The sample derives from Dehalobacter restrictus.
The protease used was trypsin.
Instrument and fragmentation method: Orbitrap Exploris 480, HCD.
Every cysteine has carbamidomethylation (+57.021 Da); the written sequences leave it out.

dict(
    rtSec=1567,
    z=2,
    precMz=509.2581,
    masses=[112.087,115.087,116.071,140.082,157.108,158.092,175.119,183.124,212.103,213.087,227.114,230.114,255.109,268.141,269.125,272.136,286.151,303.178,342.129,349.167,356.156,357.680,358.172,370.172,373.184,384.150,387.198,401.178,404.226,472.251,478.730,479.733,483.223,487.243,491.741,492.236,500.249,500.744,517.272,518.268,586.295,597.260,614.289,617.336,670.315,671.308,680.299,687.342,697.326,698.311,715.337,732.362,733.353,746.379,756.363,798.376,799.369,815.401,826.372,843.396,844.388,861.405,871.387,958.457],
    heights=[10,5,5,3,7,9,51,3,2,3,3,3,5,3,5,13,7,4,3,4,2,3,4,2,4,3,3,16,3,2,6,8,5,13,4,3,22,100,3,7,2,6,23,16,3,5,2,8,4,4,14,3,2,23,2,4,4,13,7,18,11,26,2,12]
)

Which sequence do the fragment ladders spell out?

Since the precursor at m/z 509.2581 has charge 2+, its neutral mass is 1016.502 Da.

Stepping through the y ions from the C-terminus, beginning from water plus a proton (19.018):
y1 175.119: +156.101 = R
y2 303.178: +128.059 = Q
y3 404.226: +101.048 = T
y4 518.268: +114.042 = N
y5 617.336: +99.068 = V
y6 746.379: +129.043 = E
y7 861.405: +115.026 = D
Going from the last y ion to the whole peptide (MH+): 156.10 = R

Start at 1.007 (a proton) and follow the b series from the N-terminus:
b2 272.136: +271.129 = a gap that could be D + R
b3 401.178: +129.042 = E
b4 500.249: +99.071 = V
b5 614.289: +114.040 = N
b6 715.337: +101.048 = T
b7 843.396: +128.059 = Q
Last b -> MH+ - H2O (whole peptide): 156.10 = R

Spectrum assigned to RDEVNTQR (calc. 1016.500 Da).

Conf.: 0.99
Peak identities: [(112.087, "imm. R-NH3"), (157.108, "y1-H2O"), (158.092, "y1-NH3"), (175.119, "y1"), (212.103, "int. TQ-H2O"), (230.114, "int. TQ"), (255.109, "b2-NH3"), (272.136, "b2"), (286.151, "y2-NH3"), (303.178, "y2"), (349.167, "b6-H2O^2"), (358.172, "b6^2"), (373.184, "a3"), (384.150, "b3-NH3"), (387.198, "y3-NH3"), (401.178, "b3"), (404.226, "y3"), (472.251, "a4"), (483.223, "b4-NH3"), (500.249, "b4"), (500.744, "parent-NH3^2"), (518.268, "y4"), (586.295, "a5"), (597.260, "b5-NH3"), (614.289, "b5"), (617.336, "y5"), (687.342, "a6"), (697.326, "b6-H2O"), (698.311, "b6-NH3"), (715.337, "b6"), (746.379, "y6"), (815.401, "a7"), (826.372, "b7-NH3"), (843.396, "b7"), (861.405, "y7")]